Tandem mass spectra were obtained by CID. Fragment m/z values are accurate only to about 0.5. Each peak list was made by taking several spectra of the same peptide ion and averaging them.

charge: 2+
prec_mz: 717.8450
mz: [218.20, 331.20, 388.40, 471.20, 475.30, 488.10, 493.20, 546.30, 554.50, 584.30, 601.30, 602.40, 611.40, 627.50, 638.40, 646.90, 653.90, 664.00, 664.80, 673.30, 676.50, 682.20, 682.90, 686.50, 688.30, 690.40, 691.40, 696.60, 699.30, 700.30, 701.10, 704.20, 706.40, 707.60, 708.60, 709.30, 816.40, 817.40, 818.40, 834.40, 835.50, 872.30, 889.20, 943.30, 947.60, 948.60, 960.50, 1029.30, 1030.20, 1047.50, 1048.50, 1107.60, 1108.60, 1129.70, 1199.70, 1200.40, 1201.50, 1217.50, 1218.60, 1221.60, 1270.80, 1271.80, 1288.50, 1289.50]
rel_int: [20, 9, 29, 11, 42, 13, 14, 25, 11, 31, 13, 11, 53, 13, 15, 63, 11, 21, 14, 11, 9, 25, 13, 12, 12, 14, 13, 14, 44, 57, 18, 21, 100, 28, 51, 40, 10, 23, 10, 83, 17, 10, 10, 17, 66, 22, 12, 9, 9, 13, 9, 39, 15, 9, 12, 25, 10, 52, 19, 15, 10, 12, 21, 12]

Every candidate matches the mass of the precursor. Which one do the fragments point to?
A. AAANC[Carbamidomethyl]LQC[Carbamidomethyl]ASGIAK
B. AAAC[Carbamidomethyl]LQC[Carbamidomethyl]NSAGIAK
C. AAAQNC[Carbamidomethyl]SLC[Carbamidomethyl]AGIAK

Answer A: AAANC[Carbamidomethyl]LQC[Carbamidomethyl]ASGIAK. The b and y ion matches total 21 for A, 13 for B and 11 for C.

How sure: firm
Interpreted peaks: {"218.20": "y2", "331.20": "y3", "388.40": "y4", "471.20": "b5-NH3", "475.30": "y5", "488.10": "b5", "546.30": "y6", "554.50": "y10++", "584.30": "b6-NH3", "601.30": "b6", "611.40": "y11++", "646.90": "y12++", "706.40": "y7", "707.60": "y7 13C", "708.60": "precursor-H2O++", "816.40": "y8-H2O", "817.40": "y8-NH3", "818.40": "y8-NH3 13C", "834.40": "y8", "835.50": "y8 13C", "872.30": "b8-NH3", "947.60": "y9", "948.60": "y9 13C", "960.50": "b9", "1047.50": "b10", "1048.50": "b10 13C", "1107.60": "y10", "1108.60": "y10 13C", "1217.50": "b12", "1218.60": "b12 13C", "1221.60": "y11", "1288.50": "b13", "1289.50": "b13 13C"}